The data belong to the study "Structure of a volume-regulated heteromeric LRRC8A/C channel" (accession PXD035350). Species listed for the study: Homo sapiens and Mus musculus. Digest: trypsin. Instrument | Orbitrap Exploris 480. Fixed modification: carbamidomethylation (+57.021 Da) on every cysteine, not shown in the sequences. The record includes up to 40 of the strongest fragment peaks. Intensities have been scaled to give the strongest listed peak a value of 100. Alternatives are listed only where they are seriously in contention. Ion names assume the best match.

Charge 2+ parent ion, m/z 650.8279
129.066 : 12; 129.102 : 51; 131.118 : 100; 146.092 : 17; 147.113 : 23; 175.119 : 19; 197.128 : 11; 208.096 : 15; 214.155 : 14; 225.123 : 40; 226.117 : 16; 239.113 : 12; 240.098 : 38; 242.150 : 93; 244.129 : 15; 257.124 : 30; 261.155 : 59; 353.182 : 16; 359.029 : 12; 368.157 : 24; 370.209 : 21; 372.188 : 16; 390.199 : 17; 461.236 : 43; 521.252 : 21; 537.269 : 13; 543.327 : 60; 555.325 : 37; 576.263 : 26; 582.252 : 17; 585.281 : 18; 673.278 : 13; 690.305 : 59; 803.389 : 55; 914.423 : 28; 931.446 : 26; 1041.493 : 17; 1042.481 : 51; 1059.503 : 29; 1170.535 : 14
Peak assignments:
mz,ion
147.113,y1 +K
261.155,y2 +N
390.199,y3 +E
461.236,y4 +A
576.263,y5 +D
690.305,y6 +N
803.389,y7 +L
931.446,y8 +Q
1059.503,y9 +Q
242.150,b2 +LQ
370.209,b3 +Q
129.102,y1-H2O
244.129,y2-NH3
372.188,y3-H2O
673.278,y6-NH3
914.423,y8-NH3
1041.493,y9-H2O
1042.481,y9-NH3
521.252,y9-H2O²⁺
1170.535,y10-NH3
585.281,y10-H2O²⁺
225.123,b2-NH3
353.182,b3-NH3
214.155,a2
257.124,QQ internal
Possible peptides:
1. LQQQLNDAENK | 0.99
Calculated mass: 1299.6419 Da | Error: -0.5 ppm | Matched intensity: 66% | Backbone bonds with an ion: 9 of 10 | Source protein: Centrosomal protein of 120 kDa (CEP120, Q8N960) | Organism: Homo sapiens | Order taken from the database: L1-Q2